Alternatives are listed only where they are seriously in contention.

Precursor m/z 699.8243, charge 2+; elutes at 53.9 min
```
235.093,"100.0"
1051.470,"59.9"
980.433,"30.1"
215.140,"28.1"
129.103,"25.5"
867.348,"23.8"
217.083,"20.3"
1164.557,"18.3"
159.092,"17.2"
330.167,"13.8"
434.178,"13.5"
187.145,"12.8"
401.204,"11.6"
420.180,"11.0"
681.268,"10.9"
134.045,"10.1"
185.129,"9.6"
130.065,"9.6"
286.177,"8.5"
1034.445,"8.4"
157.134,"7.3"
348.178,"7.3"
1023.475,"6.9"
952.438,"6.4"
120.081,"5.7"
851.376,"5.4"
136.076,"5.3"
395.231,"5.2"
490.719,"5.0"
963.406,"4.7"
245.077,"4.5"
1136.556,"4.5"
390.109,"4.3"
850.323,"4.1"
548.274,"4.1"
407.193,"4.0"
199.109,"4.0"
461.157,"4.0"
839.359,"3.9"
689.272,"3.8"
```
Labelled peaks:
134.045 y_1
235.093 y_2
348.178 y_3
407.193 b_3
681.268 b_5
867.348 b_6
434.178 b_6^2
980.433 b_7
490.719 b_7^2
1051.470 b_8
1164.557 b_9
217.083 y_2-H2O
330.167 y_3-H2O
401.204 y_4-H2O
850.323 b_6-NH3
963.406 b_7-NH3
1034.445 b_8-NH3
839.359 a_6
952.438 a_7
1023.475 a_8
1136.556 a_9
157.134 internal-LA-CO
185.129 internal-LA
187.145 internal-LT-CO
215.140 internal-LT
286.177 internal-ALT
390.109 internal-DNC(+57.02)
136.076 immonium Y
159.092 immonium W
Call: KYDNC(+57.02)WLALTD - 99%
Elemental formula: C62H91N15O20S; Calculated mass: 1397.6286 Da; Intensity explained: 85%; Bonds covered: 7 of 10; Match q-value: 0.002; Observed mass: 1397.634 Da; Termini: one end was not made by the enzyme; Stretches of unproven order: K1-D3, N4-C5

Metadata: The sample was taken from Homo sapiens. The digestion used trypsin. The measurements used Q Exactive as the mass spectrometer and HCD for fragmentation.